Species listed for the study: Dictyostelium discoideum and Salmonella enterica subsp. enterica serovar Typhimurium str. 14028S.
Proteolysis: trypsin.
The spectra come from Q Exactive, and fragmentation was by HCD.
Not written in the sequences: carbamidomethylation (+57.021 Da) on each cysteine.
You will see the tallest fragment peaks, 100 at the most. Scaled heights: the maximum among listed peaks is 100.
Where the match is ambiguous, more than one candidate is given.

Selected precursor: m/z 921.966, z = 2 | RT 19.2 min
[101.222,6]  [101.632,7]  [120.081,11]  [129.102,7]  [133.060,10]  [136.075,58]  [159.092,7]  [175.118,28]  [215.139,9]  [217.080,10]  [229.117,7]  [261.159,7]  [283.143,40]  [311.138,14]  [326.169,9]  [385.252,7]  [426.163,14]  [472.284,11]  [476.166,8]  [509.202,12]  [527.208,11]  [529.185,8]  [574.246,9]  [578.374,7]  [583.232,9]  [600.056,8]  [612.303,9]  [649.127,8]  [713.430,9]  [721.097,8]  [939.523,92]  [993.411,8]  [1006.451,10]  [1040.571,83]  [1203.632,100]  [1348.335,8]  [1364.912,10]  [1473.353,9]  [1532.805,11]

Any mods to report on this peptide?
No modification to report.

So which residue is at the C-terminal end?
That is arginine (R).

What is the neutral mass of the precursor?
M = (m/z − 1.00728) × 2 = 1841.917 Da.

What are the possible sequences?
YFDTLYTPEQLSPIR, very strong, 99%

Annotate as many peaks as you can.
120.081 immonium F; 136.075 immonium Y; 175.118 y1; 215.139 int(TL); 217.080 int(DT); 283.143 a2; 311.138 b2; 385.252 y3; 426.163 b3; 472.284 y4; 509.202 b4-H2O; 527.208 b4; 713.430 y6; 939.523 y8; 1040.571 y9; 1203.632 y10; 1532.805 y13